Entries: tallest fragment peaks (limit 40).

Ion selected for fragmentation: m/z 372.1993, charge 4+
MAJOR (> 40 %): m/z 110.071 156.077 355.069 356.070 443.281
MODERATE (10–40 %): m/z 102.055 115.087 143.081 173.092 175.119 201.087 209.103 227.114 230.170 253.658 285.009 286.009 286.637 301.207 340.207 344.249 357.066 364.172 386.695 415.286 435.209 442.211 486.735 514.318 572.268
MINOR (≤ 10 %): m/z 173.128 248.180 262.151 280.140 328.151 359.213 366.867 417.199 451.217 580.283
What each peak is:
102.055 → immonium E
110.071 → immonium H
115.087 → internal-AA-CO
143.081 → internal-AA
156.077 → y(1)
173.092 → internal-AE-CO
201.087 → internal-AE
209.103 → y(2)-H2O
227.114 → y(2)
230.170 → intact tag
280.140 → internal-AHA
286.637 → y(5)++
301.207 → b(1)
344.249 → a(2)
364.172 → y(3)
386.695 → y(7)++
415.286 → a(3)
417.199 → y(4)-H2O
435.209 → y(4)
442.211 → y(8)-H2O++
443.281 → b(3)
451.217 → y(8)++
486.735 → y(9)++
514.318 → b(4)
572.268 → y(5)
Putative peptide: (+229.16)-AAAAAETVHAHAH
Certainty: very high
PTMs: a TMT 6/10/11-plex tag on the N-terminus; Monoisotopic mass: 1484.7687 Da; Error: -0.4 ppm; Matched intensity: 66%; Backbone bonds with an ion: 10 of 12; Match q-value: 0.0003; Protein's organism: Oceanidesulfovibrio marinus; Order not shown by the fragments: T7-V8

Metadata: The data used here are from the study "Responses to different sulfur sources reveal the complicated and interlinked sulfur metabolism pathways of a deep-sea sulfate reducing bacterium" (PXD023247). The biological material was derived from Oceanidesulfovibrio marinus. Recorded for this sample: run type: fraction series; strain: CS1; material: cells. Digestion of the proteins employed trypsin. Note that the data were acquired on Q Exactive Plus with HCD fragmentation.